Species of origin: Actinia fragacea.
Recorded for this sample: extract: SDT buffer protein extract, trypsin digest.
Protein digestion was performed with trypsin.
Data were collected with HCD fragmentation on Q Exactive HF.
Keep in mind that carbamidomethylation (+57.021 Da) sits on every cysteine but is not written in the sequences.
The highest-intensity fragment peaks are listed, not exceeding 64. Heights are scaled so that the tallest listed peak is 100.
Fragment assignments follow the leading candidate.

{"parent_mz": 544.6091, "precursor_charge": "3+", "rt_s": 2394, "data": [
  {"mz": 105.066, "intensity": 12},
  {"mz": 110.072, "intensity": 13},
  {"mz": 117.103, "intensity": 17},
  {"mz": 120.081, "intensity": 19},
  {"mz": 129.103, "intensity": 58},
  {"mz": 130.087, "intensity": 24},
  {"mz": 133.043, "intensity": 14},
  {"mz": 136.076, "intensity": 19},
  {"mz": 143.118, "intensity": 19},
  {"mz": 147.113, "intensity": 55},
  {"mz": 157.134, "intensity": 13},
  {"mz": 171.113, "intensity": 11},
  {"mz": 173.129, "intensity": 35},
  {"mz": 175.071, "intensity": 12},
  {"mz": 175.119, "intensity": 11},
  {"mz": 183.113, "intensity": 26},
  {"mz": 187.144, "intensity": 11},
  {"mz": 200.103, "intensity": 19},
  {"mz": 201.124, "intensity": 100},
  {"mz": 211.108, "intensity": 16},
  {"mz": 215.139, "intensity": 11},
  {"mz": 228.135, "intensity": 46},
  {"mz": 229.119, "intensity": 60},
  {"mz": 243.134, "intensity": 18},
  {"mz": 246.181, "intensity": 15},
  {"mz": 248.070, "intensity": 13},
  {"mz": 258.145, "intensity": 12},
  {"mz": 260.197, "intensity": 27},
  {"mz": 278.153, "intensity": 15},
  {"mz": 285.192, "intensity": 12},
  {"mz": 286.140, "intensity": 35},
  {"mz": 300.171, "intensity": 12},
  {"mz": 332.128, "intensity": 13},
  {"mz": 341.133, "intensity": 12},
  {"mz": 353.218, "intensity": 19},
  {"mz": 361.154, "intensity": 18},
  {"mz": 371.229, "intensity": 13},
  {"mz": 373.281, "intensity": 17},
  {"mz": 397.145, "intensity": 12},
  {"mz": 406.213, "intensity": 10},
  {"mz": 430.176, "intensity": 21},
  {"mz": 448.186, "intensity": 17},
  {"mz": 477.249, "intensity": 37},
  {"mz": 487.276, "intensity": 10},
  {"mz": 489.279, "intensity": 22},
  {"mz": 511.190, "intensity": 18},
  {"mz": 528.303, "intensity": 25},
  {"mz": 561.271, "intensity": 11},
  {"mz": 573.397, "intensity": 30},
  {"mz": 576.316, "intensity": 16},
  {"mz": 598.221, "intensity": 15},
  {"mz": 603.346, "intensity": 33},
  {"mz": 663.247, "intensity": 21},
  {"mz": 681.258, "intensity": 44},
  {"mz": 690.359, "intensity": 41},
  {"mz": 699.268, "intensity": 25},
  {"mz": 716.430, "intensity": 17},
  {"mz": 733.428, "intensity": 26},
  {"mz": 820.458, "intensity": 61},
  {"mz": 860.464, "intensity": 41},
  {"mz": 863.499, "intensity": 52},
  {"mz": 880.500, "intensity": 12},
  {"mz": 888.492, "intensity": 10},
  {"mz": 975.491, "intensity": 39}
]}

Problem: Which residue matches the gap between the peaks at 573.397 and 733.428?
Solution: Subtraction gives 160.031, which matches the residue mass of cysteine (C) with carbamidomethylation (160.031).

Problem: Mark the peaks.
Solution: 110.072: imm H, 129.103: y1-H2O+, 130.087: y1-NH3+, 133.043: imm C(cam), 147.113: y1+, 175.071: a2+, 187.144: y3++, 260.197: y2+, 341.133: b7-H2O++, 361.154: int(LSC), 373.281: y3+, 397.145: b4+, 448.186: int(LSCS), 511.190: b5+, 573.397: y5+, 598.221: b6+, 681.258: b7-H2O+, 699.268: b7+, 733.428: y6+, 820.458: y7+

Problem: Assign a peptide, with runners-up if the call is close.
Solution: {"DSGHNSTLSCSLILK": 0.99}